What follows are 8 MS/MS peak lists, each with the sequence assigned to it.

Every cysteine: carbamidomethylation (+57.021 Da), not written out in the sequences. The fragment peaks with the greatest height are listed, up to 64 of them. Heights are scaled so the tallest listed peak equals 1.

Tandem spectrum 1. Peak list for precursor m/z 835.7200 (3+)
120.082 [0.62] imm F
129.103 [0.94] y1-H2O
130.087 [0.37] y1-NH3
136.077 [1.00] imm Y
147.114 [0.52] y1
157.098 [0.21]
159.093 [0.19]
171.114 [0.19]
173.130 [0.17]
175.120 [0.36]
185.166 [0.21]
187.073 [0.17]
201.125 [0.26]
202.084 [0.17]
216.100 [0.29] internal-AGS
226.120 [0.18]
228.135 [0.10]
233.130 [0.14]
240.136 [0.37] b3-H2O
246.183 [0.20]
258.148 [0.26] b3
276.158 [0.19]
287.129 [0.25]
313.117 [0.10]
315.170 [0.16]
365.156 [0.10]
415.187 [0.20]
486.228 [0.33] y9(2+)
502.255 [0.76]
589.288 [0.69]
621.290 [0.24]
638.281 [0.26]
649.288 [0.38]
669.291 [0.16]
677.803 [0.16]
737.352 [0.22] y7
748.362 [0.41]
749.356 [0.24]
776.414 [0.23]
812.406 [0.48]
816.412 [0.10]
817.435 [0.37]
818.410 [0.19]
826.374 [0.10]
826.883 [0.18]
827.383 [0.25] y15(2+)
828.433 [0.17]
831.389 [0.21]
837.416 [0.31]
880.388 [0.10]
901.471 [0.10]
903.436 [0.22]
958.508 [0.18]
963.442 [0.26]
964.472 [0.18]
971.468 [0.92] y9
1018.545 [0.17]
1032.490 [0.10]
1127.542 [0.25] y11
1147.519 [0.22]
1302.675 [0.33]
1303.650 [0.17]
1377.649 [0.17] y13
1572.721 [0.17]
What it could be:
#1 GSIYDAGSTFESYGVPHGSSDLMK 90%
Formula: C109H161N27O39S; Precursor error: +8.6 ppm; Bond coverage: 7 of 23; Source protein: Tyrosine-protein phosphatase RLPH2 (RLPH2, Q9SR62); Precursor neutral mass: 2504.138 Da

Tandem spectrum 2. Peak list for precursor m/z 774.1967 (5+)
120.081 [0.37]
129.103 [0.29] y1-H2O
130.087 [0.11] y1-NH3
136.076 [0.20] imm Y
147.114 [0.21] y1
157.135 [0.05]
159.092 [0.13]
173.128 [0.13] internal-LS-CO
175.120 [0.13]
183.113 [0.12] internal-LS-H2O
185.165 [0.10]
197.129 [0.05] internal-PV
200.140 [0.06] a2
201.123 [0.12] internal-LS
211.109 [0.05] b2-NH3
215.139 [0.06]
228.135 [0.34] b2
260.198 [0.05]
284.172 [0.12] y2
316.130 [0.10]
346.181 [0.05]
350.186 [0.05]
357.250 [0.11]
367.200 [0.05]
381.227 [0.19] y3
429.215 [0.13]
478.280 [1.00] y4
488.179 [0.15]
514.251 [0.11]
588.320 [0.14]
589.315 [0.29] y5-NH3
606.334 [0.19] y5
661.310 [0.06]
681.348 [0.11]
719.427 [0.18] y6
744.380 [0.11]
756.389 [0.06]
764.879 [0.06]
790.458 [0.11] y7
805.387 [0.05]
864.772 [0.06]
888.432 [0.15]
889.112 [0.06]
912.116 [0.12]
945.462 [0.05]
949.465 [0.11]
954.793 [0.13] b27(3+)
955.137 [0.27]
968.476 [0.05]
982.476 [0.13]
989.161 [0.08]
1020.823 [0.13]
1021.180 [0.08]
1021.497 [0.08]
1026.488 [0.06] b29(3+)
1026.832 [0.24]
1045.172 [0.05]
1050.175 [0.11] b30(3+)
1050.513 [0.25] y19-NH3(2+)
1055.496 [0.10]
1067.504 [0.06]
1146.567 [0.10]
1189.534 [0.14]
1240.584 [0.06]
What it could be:
#1 LNLNSKPVADCLSSGHGNELALHYAAETNALQPPHK 90%
Formula: C167H264N50O54S; Precursor error: +7.8 ppm; Bond coverage: 9 of 35; Precursor neutral mass: 3865.947 Da

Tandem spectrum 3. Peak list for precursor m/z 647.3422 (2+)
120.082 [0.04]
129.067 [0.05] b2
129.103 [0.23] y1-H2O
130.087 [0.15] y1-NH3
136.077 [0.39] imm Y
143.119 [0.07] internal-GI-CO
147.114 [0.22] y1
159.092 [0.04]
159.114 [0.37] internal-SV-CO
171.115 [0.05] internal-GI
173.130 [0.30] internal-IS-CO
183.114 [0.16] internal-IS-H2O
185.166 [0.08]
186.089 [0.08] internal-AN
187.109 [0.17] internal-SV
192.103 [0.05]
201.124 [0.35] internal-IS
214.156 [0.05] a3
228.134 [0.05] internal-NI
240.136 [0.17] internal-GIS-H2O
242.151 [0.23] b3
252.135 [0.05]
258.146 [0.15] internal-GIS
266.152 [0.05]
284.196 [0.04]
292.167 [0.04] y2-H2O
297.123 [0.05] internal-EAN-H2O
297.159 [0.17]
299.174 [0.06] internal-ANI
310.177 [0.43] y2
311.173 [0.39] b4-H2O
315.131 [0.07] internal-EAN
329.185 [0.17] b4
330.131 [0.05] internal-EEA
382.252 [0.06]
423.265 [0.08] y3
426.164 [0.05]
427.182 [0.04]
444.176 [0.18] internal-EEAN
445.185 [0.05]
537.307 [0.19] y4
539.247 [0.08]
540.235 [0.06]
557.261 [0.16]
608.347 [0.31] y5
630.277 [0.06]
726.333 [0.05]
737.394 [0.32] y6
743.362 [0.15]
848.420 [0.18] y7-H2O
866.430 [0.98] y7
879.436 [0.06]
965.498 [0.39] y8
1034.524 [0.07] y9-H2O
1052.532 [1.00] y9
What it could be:
#1 AGISVEEANIYK 99%
Formula: C57H92N14O20; Precursor error: +6.7 ppm; Bond coverage: 10 of 11; Precursor neutral mass: 1292.670 Da

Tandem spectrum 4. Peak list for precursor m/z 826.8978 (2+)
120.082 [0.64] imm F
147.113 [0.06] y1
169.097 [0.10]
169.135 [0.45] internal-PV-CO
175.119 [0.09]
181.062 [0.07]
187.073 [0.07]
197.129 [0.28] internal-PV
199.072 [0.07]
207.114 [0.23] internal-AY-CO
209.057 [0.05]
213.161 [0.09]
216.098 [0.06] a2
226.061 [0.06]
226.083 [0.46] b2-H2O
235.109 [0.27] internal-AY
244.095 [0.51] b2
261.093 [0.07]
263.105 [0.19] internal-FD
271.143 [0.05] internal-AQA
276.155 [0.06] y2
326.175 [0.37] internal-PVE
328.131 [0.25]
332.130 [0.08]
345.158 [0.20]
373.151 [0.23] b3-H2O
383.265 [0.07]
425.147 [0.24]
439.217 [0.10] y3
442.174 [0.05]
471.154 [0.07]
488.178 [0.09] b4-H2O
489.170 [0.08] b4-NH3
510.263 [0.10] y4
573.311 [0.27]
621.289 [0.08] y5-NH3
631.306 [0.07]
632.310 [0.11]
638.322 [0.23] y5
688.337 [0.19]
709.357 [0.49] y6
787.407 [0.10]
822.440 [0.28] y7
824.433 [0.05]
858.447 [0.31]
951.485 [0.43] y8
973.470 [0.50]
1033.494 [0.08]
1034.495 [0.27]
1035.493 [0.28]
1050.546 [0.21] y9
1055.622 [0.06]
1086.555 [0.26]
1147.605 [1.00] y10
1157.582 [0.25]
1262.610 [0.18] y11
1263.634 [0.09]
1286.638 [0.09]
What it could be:
#1 ENFDPVEIAQAYEK 99%
Formula: C74H109N17O26; Precursor error: +4.9 ppm; Bond coverage: 12 of 13; Precursor neutral mass: 1651.781 Da

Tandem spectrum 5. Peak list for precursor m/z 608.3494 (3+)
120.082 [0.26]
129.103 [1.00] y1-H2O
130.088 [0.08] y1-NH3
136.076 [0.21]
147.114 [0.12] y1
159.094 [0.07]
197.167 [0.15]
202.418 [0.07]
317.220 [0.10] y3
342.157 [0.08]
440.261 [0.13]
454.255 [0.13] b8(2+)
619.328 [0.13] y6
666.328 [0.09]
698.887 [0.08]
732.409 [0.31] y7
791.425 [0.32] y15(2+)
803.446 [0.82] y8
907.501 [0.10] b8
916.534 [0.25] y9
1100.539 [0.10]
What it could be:
#1 KIVSLDNHIALACAGLK 90%
Formula: C80H139N23O23S; Precursor error: +7.1 ppm; Bond coverage: 7 of 16; Precursor neutral mass: 1822.026 Da

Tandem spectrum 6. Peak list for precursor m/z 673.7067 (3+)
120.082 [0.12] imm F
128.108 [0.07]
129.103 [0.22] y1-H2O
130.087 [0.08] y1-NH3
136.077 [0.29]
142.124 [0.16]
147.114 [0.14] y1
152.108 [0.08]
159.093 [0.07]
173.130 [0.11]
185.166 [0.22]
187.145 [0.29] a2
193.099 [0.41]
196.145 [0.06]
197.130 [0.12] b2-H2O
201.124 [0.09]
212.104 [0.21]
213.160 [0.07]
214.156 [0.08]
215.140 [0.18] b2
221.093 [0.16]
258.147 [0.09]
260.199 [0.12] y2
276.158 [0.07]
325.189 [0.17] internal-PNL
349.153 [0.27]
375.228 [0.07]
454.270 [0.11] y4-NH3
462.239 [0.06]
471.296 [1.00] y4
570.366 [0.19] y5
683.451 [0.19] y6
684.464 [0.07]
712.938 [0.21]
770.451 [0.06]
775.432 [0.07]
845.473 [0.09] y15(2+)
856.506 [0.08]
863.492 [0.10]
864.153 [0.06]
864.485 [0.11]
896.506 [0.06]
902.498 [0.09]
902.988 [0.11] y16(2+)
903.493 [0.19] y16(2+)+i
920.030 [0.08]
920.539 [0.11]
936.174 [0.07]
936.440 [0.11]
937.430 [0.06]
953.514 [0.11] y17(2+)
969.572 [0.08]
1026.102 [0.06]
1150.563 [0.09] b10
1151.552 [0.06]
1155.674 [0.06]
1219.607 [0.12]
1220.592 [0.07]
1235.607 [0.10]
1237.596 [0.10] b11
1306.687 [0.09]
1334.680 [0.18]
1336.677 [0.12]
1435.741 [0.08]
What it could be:
#1 LTDASRPFFDSVIVPNLK 99%
Formula: C93H147N23O27; Precursor error: +7.2 ppm; Bond coverage: 10 of 17; Source protein: Phenolic glucoside malonyltransferase 1 (PMAT1, Q940Z5); Precursor neutral mass: 2018.098 Da

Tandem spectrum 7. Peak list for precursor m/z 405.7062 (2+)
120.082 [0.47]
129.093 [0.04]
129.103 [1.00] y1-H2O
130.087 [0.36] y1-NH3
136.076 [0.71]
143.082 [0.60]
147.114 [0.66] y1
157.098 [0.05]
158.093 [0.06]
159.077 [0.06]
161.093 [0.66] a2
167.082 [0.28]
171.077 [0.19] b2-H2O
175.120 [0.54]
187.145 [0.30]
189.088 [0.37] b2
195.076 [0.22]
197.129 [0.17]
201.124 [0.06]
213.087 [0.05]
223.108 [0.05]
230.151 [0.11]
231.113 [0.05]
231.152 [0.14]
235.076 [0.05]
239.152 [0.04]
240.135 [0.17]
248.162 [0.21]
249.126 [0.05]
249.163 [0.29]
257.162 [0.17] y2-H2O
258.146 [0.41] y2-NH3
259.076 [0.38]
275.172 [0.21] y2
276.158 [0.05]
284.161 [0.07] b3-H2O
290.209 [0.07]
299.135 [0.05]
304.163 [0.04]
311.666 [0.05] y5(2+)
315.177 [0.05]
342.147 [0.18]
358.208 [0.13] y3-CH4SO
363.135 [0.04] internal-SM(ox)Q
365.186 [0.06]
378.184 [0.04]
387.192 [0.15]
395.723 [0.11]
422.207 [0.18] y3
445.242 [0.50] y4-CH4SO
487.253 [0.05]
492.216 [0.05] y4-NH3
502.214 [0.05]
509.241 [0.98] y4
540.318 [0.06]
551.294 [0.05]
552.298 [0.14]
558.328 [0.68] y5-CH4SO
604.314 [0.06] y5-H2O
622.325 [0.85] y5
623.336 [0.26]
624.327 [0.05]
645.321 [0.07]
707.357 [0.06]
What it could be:
#1 STLSM(ox)QK 99%
Formula: C32H59N9O13S; Precursor error: +3.1 ppm; Bond coverage: 5 of 6; Precursor neutral mass: 809.398 Da

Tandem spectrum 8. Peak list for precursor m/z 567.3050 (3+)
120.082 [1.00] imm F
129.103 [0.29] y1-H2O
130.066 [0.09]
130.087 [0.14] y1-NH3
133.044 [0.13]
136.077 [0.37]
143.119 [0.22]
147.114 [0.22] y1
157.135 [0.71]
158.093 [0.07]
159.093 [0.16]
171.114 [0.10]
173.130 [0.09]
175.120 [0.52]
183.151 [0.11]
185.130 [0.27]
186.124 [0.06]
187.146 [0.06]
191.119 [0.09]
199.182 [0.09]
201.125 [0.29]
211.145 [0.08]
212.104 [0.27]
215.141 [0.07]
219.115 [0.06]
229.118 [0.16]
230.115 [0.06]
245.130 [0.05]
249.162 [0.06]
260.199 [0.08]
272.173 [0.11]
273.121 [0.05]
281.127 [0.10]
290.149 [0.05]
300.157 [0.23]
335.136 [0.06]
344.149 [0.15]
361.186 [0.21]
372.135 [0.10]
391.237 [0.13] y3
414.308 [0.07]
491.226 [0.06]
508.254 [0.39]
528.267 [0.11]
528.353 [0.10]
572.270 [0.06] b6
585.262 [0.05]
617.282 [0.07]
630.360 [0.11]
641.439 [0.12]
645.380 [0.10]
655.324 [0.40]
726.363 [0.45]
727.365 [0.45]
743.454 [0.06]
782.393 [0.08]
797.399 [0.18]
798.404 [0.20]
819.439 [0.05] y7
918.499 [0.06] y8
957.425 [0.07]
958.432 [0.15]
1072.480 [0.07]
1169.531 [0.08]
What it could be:
#1 ASDVAQPLVEADIPFK 90%
Formula: C77H122N18O25; Precursor error: +6.1 ppm; Bond coverage: 5 of 15; Precursor neutral mass: 1698.893 Da

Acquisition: Biological source: Arabidopsis thaliana. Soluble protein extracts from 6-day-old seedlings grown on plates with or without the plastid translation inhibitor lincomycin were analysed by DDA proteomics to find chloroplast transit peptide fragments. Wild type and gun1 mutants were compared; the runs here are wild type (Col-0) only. The protein sample was treated with trypsin for digestion. Instrument: Q Exactive.